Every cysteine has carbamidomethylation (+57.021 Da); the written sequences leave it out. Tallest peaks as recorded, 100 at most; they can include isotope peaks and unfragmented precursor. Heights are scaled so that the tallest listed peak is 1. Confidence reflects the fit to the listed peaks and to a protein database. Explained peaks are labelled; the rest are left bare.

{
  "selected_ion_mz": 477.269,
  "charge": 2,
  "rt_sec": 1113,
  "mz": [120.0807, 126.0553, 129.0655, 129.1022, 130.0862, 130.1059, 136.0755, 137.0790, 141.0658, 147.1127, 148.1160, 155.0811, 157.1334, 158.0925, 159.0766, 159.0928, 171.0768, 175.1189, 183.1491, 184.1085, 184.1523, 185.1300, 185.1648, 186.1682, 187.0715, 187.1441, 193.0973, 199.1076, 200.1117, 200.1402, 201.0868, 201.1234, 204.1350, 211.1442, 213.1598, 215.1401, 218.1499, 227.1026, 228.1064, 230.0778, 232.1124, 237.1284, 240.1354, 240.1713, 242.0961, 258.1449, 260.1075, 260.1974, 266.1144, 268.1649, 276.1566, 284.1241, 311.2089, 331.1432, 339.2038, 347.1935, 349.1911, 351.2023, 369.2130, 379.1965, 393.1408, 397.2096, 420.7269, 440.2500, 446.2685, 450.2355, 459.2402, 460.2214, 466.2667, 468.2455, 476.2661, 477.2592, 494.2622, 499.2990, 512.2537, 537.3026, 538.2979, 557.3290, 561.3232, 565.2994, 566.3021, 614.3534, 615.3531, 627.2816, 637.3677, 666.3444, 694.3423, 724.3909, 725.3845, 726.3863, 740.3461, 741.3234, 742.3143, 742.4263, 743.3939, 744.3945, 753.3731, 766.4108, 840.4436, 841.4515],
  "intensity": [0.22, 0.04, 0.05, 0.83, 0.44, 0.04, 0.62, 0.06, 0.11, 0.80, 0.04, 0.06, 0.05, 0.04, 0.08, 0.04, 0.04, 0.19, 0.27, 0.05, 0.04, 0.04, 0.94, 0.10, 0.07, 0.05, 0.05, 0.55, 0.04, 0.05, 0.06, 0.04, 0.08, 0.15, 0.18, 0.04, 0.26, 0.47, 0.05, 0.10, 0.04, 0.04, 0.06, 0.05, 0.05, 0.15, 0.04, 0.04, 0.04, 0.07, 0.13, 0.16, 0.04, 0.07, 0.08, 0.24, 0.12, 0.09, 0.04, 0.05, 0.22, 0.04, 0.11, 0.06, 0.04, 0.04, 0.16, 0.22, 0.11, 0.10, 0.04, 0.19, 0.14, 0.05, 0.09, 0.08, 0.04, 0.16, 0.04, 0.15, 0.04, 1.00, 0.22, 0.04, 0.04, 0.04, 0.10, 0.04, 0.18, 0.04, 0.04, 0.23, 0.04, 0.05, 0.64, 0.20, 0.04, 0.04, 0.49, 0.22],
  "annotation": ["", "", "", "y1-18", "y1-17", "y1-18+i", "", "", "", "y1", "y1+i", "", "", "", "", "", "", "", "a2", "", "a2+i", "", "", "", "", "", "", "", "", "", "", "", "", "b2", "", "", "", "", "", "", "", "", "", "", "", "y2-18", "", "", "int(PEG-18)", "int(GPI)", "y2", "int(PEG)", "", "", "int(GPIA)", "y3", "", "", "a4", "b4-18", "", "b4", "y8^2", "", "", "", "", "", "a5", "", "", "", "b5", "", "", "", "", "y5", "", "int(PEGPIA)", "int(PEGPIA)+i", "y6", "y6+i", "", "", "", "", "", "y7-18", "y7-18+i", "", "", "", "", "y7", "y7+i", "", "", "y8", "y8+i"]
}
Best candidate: IPEGPIAEK
How sure: very high
Elemental formula: C43H72N10O14
Monoisotopic mass: 952.5229 Da
Explained intensity: 49%
Bonds covered: 8 of 8

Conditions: The digestion used trypsin. Mass spectrometer Q Exactive HF, fragmentation HCD.